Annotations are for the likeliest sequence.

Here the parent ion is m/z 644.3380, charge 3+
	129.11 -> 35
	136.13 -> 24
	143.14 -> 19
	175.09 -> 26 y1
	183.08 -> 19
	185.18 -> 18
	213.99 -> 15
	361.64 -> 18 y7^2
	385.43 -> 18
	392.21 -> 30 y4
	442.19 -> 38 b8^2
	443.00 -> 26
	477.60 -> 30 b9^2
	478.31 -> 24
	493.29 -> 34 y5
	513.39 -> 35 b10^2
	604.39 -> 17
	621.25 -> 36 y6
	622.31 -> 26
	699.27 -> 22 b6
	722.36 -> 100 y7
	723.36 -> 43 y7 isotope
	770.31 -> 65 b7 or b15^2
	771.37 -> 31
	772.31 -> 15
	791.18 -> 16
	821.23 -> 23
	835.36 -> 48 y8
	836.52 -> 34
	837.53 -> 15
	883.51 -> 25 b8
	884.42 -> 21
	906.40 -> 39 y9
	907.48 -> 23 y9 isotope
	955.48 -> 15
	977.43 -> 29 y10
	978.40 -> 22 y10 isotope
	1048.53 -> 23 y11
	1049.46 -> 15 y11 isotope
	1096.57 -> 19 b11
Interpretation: NKEVIDALAAAITQTGGCR
Probability: 0.99
Close rivals: none in contention
Calculated mass: 1929.9942 Da
Bond coverage: 10 of 18
Protein: Formimidoyltransferase-cyclodeaminase (XELAEV_18044802mg, A0A974BZQ9)
Taxon: Xenopus laevis

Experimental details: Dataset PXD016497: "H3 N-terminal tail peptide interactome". This sample is of Xenopus laevis origin. Sample conditions: material: egg extract; extract: biotinylated H3.3 N-terminal tail peptide pull-down, streptavidin beads. Enzyme used for proteolysis: trypsin. Acquired on Orbitrap Fusion with HCD. Low-resolution MS/MS; allow 0.5 m/z on fragment masses.